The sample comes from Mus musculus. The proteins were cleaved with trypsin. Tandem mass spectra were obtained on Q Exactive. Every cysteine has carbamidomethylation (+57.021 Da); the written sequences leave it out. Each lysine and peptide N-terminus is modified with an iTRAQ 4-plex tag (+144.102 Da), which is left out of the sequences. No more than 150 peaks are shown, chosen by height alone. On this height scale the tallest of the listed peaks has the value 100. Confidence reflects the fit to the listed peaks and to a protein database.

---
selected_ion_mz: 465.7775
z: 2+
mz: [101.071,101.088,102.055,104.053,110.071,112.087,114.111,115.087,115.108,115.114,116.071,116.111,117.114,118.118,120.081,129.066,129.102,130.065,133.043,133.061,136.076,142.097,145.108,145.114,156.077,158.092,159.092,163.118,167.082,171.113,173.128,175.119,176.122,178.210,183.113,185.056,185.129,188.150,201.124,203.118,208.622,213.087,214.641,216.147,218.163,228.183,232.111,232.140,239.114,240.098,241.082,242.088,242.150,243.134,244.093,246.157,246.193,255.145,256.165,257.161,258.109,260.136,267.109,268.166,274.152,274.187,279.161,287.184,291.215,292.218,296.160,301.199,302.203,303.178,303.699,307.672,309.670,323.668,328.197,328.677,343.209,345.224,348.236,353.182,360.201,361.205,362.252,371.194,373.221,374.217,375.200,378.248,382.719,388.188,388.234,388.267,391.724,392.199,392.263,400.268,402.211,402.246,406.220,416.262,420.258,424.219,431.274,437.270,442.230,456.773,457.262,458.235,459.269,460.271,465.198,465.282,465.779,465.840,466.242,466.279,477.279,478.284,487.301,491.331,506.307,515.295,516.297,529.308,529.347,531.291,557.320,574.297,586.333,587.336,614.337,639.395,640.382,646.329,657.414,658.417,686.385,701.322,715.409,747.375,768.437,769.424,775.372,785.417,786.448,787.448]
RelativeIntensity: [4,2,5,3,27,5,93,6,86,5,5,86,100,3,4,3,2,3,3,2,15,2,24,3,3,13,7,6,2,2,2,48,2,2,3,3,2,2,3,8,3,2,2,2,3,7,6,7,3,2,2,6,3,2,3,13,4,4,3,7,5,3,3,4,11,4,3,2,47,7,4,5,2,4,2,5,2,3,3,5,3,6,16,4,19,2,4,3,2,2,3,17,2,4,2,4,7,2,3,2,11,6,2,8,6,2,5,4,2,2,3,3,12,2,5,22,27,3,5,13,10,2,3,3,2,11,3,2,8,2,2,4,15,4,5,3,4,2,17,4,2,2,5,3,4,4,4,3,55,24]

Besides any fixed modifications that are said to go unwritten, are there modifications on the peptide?
No modifications to list.

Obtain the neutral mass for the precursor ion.
929.540 Da; that is (m/z − 1.00728) times 2.

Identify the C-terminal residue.
R, that is, arginine.

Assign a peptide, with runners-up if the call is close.
EQLAAVR [99%]

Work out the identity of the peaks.
imm. Q (101.071) | imm. E (102.055) | imm. R-NH3 (112.087) | reporter ion (114.111) | reporter ion (115.108) | reporter ion (115.114) | reporter ion (116.111) | reporter ion (117.114) | reporter ion iso1 (118.118) | whole tag (145.108) | y1-NH3 (158.092) | y1 (175.119) | y1 iso1 (176.122) | int(AAV) (242.150) | a1 (246.157) | int(LAA) (256.165) | y2-NH3 (257.161) | b1 (274.152) | y2 (274.187) | y3-NH3 (328.197) | y3 (345.224) | a2 (374.217) | b2 (402.211) | y4 (416.262) | p-H2O²⁺ (456.773) | p-NH3²⁺ (457.262) | p²⁺ (465.779) | p²⁺ iso1 (466.279) | a3 (487.301) | b3 (515.295) | b3 iso1 (516.297) | y5 (529.347) | b4 (586.333) | b4 iso1 (587.336) | y6-NH3 (640.382)

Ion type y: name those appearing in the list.
y1, y2, y3, y4 and y5.

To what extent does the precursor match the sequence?
That is an error of -1.3 ppm, since the calculated m/z is 465.7781.

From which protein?
UBX domain-containing protein 1 (Ubxn1, Q922Y1), residues 234 to 240.

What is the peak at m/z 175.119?
The peak at m/z 175.119 comes from y1, that is, the last residue (R), charge 1+.